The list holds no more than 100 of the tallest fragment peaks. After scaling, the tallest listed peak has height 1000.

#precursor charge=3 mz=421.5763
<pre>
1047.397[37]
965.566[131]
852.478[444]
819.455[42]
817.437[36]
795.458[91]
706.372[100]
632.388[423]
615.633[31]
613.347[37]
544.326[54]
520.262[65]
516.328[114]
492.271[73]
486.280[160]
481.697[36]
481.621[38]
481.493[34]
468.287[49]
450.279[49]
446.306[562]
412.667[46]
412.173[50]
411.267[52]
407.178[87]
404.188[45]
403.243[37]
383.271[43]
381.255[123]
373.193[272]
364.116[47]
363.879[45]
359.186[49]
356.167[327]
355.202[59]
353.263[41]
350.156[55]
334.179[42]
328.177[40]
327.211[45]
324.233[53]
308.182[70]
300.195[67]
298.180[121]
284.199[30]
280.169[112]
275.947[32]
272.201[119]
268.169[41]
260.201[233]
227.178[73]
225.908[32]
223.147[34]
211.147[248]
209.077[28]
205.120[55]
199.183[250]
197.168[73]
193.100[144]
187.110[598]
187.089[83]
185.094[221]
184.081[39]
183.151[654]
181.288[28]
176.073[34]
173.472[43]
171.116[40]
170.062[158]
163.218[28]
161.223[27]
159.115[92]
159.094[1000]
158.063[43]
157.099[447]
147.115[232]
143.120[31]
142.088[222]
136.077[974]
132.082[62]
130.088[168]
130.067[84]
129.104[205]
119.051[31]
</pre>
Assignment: SPILGYWK[+58.0055]IK 75%
Neutral mass: 1261.707 Da
Explained peaks: y1-H2O+ = 129.104, y1-NH3+ = 130.088, immonium Y = 136.077, int(LG-CO) = 143.120, y1+ = 147.115, a2+ = 157.099, immonium W = 159.094, int(LG) = 171.116, int(PI-CO) = 183.151, b2+ = 185.094, int(IL-CO) = 199.183, int(PI) = 211.147, int(IL) = 227.178, y2+ = 260.201, int(K[+58.0055]I-CO) = 272.201, b3-H2O+ = 280.169, int(ILG) = 284.199, b3+ = 298.180, int(K[+58.0055]I) = 300.195, y4-NH3++ = 308.182, int(PIL) = 324.233, int(LGY) = 334.179, int(YW) = 350.156, int(WK[+58.0055]) = 373.193, int(PILG) = 381.255, a4+ = 383.271, int(GYW) = 407.178, b4+ = 411.267, y3+ = 446.306, b5-H2O+ = 450.279, b5+ = 468.287, int(WK[+58.0055]I) = 486.280, int(LGYW) = 520.262, b6-H2O+ = 613.347, y4+ = 632.388, y5+ = 795.458, b7+ = 817.437, y6+ = 852.478, y7+ = 965.566

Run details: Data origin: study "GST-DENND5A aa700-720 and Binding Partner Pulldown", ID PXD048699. The biological source of the sample is Rattus norvegicus. Proteins were subjected to digestion with trypsin. Data were collected on Orbitrap Fusion.